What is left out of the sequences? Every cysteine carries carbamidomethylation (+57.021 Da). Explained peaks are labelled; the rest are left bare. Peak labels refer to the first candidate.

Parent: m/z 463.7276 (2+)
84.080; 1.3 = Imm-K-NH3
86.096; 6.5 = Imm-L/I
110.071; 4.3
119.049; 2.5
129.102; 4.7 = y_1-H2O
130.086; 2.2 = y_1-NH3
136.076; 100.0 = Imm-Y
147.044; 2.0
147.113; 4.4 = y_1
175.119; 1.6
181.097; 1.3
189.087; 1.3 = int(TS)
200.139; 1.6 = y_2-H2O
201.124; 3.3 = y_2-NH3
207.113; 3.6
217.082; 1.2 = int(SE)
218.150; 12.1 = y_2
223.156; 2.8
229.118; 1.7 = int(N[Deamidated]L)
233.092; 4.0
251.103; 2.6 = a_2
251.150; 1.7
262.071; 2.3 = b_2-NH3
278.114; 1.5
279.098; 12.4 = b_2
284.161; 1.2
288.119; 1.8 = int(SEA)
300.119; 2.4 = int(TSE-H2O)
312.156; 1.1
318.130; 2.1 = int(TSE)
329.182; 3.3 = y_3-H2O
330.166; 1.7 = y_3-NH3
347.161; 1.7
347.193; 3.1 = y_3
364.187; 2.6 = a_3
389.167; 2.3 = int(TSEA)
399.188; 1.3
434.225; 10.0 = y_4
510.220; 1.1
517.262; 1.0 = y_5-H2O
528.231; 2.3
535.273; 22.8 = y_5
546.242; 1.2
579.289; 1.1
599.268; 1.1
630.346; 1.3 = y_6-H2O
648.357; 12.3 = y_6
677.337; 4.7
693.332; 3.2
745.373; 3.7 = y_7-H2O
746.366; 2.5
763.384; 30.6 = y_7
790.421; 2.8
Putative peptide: YN[Deamidated]LTSEAK, confident
Modified residues: deamidation on N2
Precursor error: +1.5 ppm
Explained intensity: 84%
Bond coverage: 7 of 7
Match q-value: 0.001
Precursor neutral mass: 925.441 Da
Stretches of unproven order: none

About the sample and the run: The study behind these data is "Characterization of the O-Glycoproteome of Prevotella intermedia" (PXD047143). The sample is from Prevotella intermedia ATCC 25611 = DSM 20706. Prevotella intermedia was fractionated into membrane, soluble, detergent-extracted inner membrane and outer membrane vesicle samples to characterise its O-glycoproteome. Some membrane and vesicle samples were partially deglycosylated with trifluoromethanesulfonic acid. Proteins were separated by SDS-PAGE into 12 gel segments, digested and analysed by LC-MS/MS. The sample: strain: ATCC 25611. The protein sample was treated with trypsin for digestion. What were the spectra measured on? Orbitrap Fusion Lumos.